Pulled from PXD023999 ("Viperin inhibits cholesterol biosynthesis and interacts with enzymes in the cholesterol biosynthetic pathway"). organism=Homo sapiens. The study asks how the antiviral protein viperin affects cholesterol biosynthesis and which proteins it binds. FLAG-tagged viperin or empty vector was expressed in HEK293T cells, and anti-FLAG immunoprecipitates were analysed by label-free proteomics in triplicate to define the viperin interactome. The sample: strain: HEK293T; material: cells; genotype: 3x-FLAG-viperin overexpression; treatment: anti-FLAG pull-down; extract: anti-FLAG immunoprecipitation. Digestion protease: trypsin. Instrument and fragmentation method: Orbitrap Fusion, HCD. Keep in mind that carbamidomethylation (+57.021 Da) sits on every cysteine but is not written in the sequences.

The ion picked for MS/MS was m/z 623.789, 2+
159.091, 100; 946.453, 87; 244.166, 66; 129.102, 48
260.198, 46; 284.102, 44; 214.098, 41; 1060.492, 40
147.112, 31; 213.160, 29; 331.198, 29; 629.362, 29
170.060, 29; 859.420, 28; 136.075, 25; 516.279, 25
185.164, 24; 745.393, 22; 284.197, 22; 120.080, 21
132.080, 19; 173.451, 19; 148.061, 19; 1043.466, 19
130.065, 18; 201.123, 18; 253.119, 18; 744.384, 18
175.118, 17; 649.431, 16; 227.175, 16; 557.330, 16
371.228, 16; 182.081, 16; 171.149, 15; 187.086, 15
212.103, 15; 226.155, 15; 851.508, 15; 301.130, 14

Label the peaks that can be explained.
ion	m/z
y1	147.11
y2	244.17
y3	331.20
y5	516.28
y6	629.36
y7	744.38
y8	859.42
y9	946.45
y10	1060.49
b2	301.13
y1-H2O	129.10
y2-H2O	226.16
y10-NH3	1043.47
b2-NH3	284.10
immonium W	159.09

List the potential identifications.
1) WNSDDLNASPK (confidence 99%)